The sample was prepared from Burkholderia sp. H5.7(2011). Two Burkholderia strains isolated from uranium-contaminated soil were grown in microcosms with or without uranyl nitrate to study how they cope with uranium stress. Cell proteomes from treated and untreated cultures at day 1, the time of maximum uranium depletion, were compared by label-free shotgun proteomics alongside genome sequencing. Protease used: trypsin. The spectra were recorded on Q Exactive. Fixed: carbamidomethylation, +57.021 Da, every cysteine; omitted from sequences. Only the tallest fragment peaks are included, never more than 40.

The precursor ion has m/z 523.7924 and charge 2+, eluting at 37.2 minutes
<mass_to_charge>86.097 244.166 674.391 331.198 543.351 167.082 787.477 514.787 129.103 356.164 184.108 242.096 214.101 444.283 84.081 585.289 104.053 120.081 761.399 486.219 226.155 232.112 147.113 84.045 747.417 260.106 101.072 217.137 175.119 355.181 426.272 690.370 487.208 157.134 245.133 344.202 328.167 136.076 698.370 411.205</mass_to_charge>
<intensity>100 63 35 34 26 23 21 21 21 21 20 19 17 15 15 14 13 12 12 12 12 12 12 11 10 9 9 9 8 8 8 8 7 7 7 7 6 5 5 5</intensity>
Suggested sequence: QMIMVLSPK
Posterior probability: 0.99
Could also be: none
Monoisotopic mass: 1045.5664 Da; Precursor mass error: +3.7 ppm; Intensity explained: 80%; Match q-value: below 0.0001; Order taken from the database: Q1-M2
Assignments: {"84.045": "immonium Q-NH3", "84.081": "immonium K-NH3", "86.097": "immonium L/I", "101.072": "a1", "104.053": "immonium M", "129.103": "y1-H2O", "147.113": "y1", "217.137": "int. MI-CO", "226.155": "y2-H2O", "232.112": "a2", "242.096": "b2-H2O", "244.166": "y2", "245.133": "int. MI", "260.106": "b2", "331.198": "y3", "344.202": "int. IMV", "355.181": "b3-H2O", "356.164": "b3-NH3", "426.272": "y4-H2O", "444.283": "y4", "486.219": "b4-H2O", "487.208": "b4-NH3", "514.787": "prec-H2O++", "543.351": "y5", "585.289": "b5-H2O", "674.391": "y6", "698.370": "b6-H2O", "787.477": "y7"}